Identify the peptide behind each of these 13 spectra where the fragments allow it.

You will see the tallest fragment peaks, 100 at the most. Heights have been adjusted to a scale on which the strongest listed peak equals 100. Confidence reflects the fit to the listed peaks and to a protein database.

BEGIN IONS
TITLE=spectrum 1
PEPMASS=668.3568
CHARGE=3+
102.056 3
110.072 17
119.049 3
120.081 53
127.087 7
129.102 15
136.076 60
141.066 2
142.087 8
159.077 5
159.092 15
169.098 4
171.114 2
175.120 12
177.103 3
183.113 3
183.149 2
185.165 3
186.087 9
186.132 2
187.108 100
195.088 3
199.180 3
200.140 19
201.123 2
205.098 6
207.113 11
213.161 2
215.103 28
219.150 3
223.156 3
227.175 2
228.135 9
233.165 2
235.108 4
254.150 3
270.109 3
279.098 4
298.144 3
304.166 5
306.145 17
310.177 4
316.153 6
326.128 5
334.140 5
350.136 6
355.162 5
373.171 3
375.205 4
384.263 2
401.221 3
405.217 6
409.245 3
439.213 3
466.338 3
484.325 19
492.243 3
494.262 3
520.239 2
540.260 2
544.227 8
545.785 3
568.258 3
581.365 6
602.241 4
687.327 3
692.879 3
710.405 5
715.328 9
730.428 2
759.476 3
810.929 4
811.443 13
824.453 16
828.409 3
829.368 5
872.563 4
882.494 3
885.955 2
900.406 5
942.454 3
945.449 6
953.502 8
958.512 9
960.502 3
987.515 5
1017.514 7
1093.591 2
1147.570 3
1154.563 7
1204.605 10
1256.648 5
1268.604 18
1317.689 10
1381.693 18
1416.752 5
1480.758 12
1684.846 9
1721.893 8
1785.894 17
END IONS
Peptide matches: not identified

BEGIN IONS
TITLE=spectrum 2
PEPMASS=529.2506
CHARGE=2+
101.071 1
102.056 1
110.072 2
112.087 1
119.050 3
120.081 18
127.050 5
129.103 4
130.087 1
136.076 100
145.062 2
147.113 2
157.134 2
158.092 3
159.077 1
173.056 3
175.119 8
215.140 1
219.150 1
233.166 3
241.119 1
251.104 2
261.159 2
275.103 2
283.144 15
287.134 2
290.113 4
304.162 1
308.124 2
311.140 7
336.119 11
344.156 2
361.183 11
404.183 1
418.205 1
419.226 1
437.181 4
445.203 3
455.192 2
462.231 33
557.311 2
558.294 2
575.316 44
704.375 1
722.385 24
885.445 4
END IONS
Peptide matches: unidentified

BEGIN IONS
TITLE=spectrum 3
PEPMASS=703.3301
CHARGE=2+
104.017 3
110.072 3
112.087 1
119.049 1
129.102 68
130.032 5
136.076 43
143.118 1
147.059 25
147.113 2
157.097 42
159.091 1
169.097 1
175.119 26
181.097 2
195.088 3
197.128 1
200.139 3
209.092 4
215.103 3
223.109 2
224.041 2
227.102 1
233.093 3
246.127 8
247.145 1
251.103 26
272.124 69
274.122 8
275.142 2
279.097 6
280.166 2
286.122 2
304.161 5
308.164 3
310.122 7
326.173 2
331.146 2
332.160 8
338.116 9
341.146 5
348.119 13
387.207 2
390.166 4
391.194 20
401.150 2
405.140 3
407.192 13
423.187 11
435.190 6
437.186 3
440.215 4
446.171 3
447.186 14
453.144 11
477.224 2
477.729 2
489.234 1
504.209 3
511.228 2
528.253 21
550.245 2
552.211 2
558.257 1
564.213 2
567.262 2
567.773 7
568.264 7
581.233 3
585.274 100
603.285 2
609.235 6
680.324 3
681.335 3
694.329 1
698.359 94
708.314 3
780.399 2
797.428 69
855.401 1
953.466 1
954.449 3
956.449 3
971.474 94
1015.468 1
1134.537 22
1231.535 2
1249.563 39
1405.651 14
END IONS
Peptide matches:
- GVDYC[+71.0371]VIGHSER (prob. 90%)
From protein: Triosephosphate isomerase (tpiA, P27876)
Residues: 87-98
Labelled peaks: {"immonium H": 110.072, "immonium R-NH3": 112.087, "a2": 129.102, "immonium Y": 136.076, "b2": 157.097, "y1": 175.119, "int. GH": 195.088, "int. VD": 215.103, "int. C[+71.0371]V-CO": 246.127, "int. DY-CO": 251.103, "b3": 272.124, "int. C[+71.0371]V": 274.122, "int. DY": 279.097, "y2": 304.161, "int. YC[+71.0371]-CO": 310.122, "int. YC[+71.0371]": 338.116, "int. C[+71.0371]VI": 387.207, "y3": 391.194, "a4": 407.192, "b4": 435.190, "int. YC[+71.0371]V": 437.186, "int. DYC[+71.0371]": 453.144, "y8-NH3 2+": 477.729, "y4-NH3": 511.228, "y4": 528.253, "int. VDYC[+71.0371]": 552.211, "y5-H2O": 567.262, "y9 2+": 567.773, "y5": 585.274, "b5": 609.235, "y6-NH3": 681.335, "precursor-H2O 2+": 694.329, "y6": 698.359, "y7-NH3": 780.399, "y7": 797.428, "y8-H2O": 953.466, "y8-NH3": 954.449, "y8": 971.474, "b9": 1015.468, "y9": 1134.537, "b11": 1231.535, "y10": 1249.563, "precursor": 1405.651}

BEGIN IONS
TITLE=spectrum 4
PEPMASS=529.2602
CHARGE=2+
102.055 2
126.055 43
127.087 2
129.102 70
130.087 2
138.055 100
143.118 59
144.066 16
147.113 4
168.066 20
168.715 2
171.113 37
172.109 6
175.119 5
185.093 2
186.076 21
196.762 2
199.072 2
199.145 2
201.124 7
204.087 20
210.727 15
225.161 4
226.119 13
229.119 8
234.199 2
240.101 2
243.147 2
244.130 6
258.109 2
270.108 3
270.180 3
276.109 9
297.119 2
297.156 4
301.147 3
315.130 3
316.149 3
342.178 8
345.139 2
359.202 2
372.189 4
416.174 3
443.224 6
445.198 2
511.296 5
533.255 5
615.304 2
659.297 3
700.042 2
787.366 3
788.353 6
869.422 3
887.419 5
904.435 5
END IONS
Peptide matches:
- AVVESEQAN[Ammonia-loss]K (prob. 60%)
- another sequence or form (prob. 40%)
Labelled peaks: {"immonium E": 102.055, "y1-H2O": 129.102, "y1-NH3": 130.087, "a2": 143.118, "y1": 147.113, "b2": 171.113, "y2-H2O": 226.119, "y2": 244.130, "b3": 270.180, "int. QAN[Ammonia-loss]": 297.119, "y3-H2O": 297.156, "int. VES": 316.149, "int. SEQ": 345.139, "int. SEQA": 416.174, "y4": 443.224, "b6": 615.304, "y6": 659.297, "y7": 788.353, "y8": 887.419}

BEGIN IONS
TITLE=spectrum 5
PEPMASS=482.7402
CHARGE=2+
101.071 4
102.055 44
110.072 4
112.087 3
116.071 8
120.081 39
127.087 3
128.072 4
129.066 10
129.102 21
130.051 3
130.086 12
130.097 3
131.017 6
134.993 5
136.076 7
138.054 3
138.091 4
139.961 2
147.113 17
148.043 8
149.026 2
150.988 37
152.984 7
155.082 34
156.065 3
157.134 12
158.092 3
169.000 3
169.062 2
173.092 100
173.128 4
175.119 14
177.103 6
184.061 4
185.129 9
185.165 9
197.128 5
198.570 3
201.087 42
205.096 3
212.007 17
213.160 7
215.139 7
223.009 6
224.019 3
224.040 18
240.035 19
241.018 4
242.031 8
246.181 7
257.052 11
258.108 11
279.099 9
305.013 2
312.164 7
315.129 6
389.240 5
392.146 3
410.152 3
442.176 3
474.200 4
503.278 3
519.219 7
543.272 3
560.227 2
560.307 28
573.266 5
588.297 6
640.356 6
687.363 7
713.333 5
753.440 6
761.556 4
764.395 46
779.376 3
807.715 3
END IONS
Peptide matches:
- AEGFGNE[Methyl]VK (prob. 90%)
PTMs: methylation on E7
Formula: C42H65N11O15
Precursor error: -0.3 ppm
Intensity explained: 48%
From protein: Glutamyl-tRNA(Gln) amidotransferase subunit A (gatA, O06491)
Residues: 348-356
Labelled peaks: {"immonium E": 102.055, "immonium F": 120.081, "y1-H2O": 129.102, "y1-NH3": 130.086, "y1": 147.113, "a2": 173.092, "b2": 201.087, "y2": 246.181, "b3": 258.108, "int. GNE[Methyl]": 315.129, "y3": 389.240, "y4": 503.278, "y5-NH3": 543.272, "y5": 560.307, "y7": 764.395}

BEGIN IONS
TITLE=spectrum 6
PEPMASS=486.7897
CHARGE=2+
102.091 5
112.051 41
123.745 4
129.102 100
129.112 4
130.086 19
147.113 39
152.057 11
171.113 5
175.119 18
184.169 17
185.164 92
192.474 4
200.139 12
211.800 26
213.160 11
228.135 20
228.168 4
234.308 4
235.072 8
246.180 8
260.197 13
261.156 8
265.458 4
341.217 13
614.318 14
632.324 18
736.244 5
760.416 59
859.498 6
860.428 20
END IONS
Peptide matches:
- LVKE[Methyl]ENVK (prob. 45%)
- LVKEE[Methyl]NVK (prob. 45%)
- another sequence or form (prob. 10%)
From protein: Glutamine synthetase (glnA, P12425)
Residues: 12-19
Labelled peaks for the leading candidate: {"y1-H2O": 129.102, "y1-NH3": 130.086, "y1": 147.113, "a2": 185.164, "b2": 213.160, "y2-H2O": 228.168, "y2": 246.180, "y5-H2O": 614.318, "y5": 632.324, "y6": 760.416, "y7": 859.498}

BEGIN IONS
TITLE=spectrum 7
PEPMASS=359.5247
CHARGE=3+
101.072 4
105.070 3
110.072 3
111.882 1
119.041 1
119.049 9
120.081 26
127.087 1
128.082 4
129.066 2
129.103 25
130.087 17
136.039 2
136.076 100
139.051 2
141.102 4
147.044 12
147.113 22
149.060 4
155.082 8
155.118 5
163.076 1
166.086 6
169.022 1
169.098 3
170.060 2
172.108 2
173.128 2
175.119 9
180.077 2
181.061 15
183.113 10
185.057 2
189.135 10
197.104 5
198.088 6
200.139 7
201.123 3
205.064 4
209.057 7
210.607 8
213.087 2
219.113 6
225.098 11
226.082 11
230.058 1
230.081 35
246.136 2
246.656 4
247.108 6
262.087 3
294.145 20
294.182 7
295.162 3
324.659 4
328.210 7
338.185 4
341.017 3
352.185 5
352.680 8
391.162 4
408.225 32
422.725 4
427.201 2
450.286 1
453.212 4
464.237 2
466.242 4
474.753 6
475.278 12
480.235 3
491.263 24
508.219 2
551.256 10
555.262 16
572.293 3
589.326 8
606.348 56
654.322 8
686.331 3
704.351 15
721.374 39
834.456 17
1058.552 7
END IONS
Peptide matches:
- QNIDNFR[Methyl]R (prob. 55%)
- QNIDNFRR[Methyl] (prob. 35%)
From protein: Leucine--tRNA ligase (leuS, P36430)
Residues: 102-109
Labelled peaks for the leading candidate: {"a1": 101.072, "immonium F": 120.081, "y1": 175.119, "b2-H2O": 225.098, "b2-NH3": 226.082, "y3 2+": 246.656, "y4-NH3 2+": 295.162, "y2-NH3": 328.210, "b3-H2O": 338.185, "y5-H2O 2+": 352.185, "y5-NH3 2+": 352.680, "b4-H2O": 453.212, "y7-NH3 2+": 466.242, "y7 2+": 474.753, "y3-NH3": 475.278, "y4-NH3": 589.326, "y4": 606.348, "y5-NH3": 704.351, "y5": 721.374, "y6": 834.456}

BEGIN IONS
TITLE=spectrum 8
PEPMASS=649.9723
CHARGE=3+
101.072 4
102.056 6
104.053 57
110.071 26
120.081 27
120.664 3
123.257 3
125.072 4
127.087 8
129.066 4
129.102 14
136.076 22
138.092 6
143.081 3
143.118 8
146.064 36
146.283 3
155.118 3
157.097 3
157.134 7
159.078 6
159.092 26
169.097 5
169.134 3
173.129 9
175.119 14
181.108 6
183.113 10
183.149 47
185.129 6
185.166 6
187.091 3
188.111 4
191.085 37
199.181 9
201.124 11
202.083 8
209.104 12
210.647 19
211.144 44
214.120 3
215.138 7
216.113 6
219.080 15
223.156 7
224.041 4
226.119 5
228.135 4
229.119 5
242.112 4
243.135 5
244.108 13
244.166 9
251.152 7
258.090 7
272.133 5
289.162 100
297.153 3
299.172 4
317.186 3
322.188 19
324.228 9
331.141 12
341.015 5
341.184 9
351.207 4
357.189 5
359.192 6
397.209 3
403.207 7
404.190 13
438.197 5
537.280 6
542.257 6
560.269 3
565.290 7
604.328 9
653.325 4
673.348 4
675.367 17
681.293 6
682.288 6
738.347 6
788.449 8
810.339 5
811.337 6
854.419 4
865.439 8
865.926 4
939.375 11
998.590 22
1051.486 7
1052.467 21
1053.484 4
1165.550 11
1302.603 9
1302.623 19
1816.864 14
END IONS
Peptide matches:
- MSGWLAHILEQYDN[Deamidated]NR (prob. 95%)
PTMs: deamidation on N14
Formula: C85H126N24O27S
Precursor error: +0.3 ppm
Intensity explained: 40%
From protein: Citrate synthase 2 (citZ, P39120)
Residues: 334-349
Labelled peaks: {"immonium Q": 101.072, "immonium E": 102.056, "immonium M": 104.053, "immonium H": 110.071, "immonium Y": 136.076, "immonium W": 159.092, "y1": 175.119, "a2": 191.085, "b2": 219.080, "b3-H2O": 258.090, "y2-NH3": 272.133, "y2": 289.162, "int. LAH": 322.188, "int. SGW": 331.141, "y3": 404.190, "y6": 810.339, "y7": 939.375, "y8": 1052.467, "y9": 1165.550, "y10": 1302.603, "y15": 1816.864}

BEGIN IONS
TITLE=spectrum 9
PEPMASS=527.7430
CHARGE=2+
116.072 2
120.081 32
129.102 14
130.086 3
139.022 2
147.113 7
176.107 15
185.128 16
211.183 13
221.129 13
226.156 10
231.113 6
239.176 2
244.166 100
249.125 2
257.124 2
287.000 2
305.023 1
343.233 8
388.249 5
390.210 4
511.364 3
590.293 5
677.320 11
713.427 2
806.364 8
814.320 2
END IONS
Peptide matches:
- FTESGE[Methyl]GTGR (prob. 40%)
- another sequence or form (prob. 60%)
Labelled peaks: {"immonium F": 120.081, "a2": 221.129, "b2-H2O": 231.113, "b2": 249.125, "y4": 390.210, "y6": 590.293, "y7": 677.320, "y8": 806.364}

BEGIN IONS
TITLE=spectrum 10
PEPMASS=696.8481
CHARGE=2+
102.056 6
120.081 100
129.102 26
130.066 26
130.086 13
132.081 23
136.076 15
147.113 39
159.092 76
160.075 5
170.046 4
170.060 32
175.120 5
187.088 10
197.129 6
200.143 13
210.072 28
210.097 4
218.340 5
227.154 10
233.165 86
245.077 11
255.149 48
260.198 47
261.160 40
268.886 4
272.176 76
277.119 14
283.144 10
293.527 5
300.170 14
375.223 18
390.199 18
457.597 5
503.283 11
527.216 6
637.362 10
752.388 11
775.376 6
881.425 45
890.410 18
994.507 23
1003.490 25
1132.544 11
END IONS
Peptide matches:
- LFEIDEELNE[Methyl]K (prob. 35%)
- LFEIDEE[Methyl]LNEK (prob. 25%)
- LFEIDE[Methyl]ELNEK (prob. 25%)
- another sequence or form (prob. 15%)
From protein: Polyribonucleotide nucleotidyltransferase (pnp, P50849)
Residues: 235-245
Labelled peaks for the leading candidate: {"immonium E": 102.056, "immonium F": 120.081, "y1-H2O": 129.102, "y1-NH3": 130.086, "y1": 147.113, "a2": 233.165, "b2": 261.160, "b3": 390.199, "b4": 503.283, "y6": 775.376, "y7": 890.410, "y8": 1003.490, "y9": 1132.544}

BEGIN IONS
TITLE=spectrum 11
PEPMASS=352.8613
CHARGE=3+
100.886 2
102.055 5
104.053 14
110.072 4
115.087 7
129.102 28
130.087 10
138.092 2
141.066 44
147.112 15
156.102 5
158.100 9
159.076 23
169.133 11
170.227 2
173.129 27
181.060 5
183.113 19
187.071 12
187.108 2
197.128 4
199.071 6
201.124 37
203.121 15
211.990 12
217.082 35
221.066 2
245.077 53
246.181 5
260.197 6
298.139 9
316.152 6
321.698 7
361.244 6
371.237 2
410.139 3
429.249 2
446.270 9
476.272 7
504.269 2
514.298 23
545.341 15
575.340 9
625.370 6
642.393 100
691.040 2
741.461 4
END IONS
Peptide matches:
- ADEVPVRE[Methyl]K (prob. 45%)
- ADEVPVR[Methyl]EK (prob. 45%)
From protein: DNA-directed RNA polymerase subunit epsilon (rpoY, O31718)
Residues: 11-19
Labelled peaks for the leading candidate: {"immonium E": 102.055, "y1-H2O": 129.102, "y1-NH3": 130.087, "y1": 147.112, "a2": 159.076, "b2": 187.071, "y5 2+": 321.698, "y6 2+": 371.237, "y3-NH3": 429.249, "y3": 446.270, "y4": 545.341, "y5-NH3": 625.370, "y5": 642.393, "y6": 741.461}

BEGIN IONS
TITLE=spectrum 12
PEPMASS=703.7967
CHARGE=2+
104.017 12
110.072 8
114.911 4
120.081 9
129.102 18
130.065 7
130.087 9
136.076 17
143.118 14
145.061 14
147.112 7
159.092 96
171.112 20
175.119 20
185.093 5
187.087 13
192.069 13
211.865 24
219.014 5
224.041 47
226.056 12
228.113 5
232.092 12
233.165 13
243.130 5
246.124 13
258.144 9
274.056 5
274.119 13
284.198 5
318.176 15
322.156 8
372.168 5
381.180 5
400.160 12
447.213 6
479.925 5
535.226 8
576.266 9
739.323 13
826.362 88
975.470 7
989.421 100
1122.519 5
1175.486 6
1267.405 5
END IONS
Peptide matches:
- SGSWYSYEEE[Methyl]R (prob. 85%)
- SGSWYSYEE[Methyl]ER (prob. 5%)
PTMs: methylation on E10
Formula: C62H83N15O23
Precursor error: +0.2 ppm
Intensity explained: 58%
From protein: Protein RecA (recA, P16971)
Residues: 285-295
Labelled peaks for the leading candidate: {"immonium Y": 136.076, "b2": 145.061, "immonium W": 159.092, "y1": 175.119, "b3": 232.092, "int. SW-CO": 246.124, "int. SW": 274.119, "y2": 318.176, "b4-H2O": 400.160, "y3": 447.213, "y4": 576.266, "y5": 739.323, "y6": 826.362, "y7": 989.421, "y8": 1175.486}

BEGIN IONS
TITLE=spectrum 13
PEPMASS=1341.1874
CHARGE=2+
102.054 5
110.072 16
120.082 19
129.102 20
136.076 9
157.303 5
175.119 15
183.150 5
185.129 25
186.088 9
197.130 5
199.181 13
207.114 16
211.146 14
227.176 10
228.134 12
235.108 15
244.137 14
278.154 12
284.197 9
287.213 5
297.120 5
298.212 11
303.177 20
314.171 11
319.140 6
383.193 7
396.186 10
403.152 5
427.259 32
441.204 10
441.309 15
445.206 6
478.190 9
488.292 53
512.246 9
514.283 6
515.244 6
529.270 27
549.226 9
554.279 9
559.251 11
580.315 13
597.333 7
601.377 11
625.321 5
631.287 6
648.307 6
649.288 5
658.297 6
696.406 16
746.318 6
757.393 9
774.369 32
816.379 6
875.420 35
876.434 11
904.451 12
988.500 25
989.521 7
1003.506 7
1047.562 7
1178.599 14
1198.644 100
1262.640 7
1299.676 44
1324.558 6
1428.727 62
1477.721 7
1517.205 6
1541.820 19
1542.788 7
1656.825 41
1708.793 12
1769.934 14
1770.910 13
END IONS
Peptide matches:
- ALVQGQVYIMEGELQSGFELPLMK via the M+1 peak (prob. 85%)
- another sequence or form (prob. 15%)
PTMs: none
Formula: C121H194N28O36S2
Intensity explained: 18%
From protein: Transcription-repair-coupling factor (mfd, P37474)
Residues: 442-465
Labelled peaks: {"immonium E": 102.054, "immonium F": 120.082, "y1-H2O": 129.102, "immonium Y": 136.076, "b2": 185.129, "y2": 278.154, "b3": 284.197, "y4": 488.292, "b6-NH3": 580.315, "b6": 597.333, "y5": 601.377, "b7": 696.406}

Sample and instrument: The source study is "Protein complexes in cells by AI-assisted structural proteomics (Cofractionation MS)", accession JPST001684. Source species: Bacillus subtilis subsp. subtilis str. 168. The protease used was trypsin. These spectra were measured on Q Exactive.